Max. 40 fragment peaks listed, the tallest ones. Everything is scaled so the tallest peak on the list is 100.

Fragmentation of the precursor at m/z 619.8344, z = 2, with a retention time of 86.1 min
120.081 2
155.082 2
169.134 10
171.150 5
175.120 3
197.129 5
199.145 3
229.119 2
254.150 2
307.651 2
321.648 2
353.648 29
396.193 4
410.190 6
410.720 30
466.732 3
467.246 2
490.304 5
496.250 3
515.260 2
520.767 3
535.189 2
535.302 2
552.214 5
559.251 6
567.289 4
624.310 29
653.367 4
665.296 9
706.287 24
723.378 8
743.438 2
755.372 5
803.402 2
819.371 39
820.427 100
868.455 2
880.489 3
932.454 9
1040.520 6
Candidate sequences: {"VVC[+57.0215]NLYPFVK": 0.65, "none of these": 0.35}
Observed mass: 1237.654 Da
Peak assignments: immonium F at 120.081, a2+ at 171.150, b2+ at 199.145, y4+ at 490.304, y8++ at 520.767, y5+ at 653.367, y7+ at 880.489, y8+ at 1040.520

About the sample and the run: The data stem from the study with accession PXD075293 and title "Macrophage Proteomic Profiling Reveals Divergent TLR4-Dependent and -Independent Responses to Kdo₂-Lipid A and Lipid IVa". The sample is from Mus musculus. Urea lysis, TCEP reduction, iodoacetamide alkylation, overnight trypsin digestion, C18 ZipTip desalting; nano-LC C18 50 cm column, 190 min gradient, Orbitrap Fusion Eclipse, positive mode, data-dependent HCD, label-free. Sample details: strain: immortalized bone-marrow-derived macrophages (iBMDM); material: cells; genotype: wild type; treatment: Pam3CSK4 priming then transfected Kdo2-lipid A (double stimulation); time: 6 h priming then 24 h transfection. Proteolysis: trypsin. MS2 fragmentation method: HCD.